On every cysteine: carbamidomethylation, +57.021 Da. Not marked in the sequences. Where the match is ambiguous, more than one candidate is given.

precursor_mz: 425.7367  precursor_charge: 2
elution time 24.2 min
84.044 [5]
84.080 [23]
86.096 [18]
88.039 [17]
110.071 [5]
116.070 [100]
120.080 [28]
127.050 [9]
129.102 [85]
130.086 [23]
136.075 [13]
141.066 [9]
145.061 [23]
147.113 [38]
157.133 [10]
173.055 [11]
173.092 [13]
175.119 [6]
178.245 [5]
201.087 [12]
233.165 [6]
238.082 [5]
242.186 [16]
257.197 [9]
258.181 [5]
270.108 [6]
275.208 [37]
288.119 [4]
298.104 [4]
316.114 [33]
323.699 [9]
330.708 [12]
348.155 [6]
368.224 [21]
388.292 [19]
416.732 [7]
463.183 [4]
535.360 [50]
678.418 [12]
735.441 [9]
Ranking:
#1 DGE(me)FLKK: fairly high, 90%
Formula: C39H63N9O12
Calculated mass: 849.4596 Da
Share of listed intensity explained: 74%
From protein: Small ribosomal subunit protein bS18 (rpsR, A0A0H5B4G3)
Taxon: Prevotella intermedia
Labelled peaks: 129.10 = y1-H2O; 535.36 = y4; 147.11 = y1; 275.21 = y2; 316.11 = b3; 120.08 = imm. F; 130.09 = y1-NH3; 145.06 = a2; 84.08 = imm. K-NH3; 368.22 = y6(2+); 388.29 = y3; 86.10 = imm. L/I; 88.04 = a1; 242.19 = internal-LK; 173.09 = internal-GE(me)-CO; 201.09 = internal-GE(me); 330.71 = y5-H2O(2+); 678.42 = y5; 173.06 = b2; 257.20 = y2-H2O; 735.44 = y6; 416.73 = precursor-H2O(2+); 348.16 = internal-GE(me)F; 258.18 = y2-NH3; 298.10 = b3-H2O; 463.18 = b4; 288.12 = a3

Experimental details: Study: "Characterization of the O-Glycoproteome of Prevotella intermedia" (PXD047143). The specimen is from Prevotella intermedia ATCC 25611 = DSM 20706. Experimental condition: strain: ATCC 25611. The proteins had been digested by trypsin. Instrument used: Orbitrap Fusion Lumos.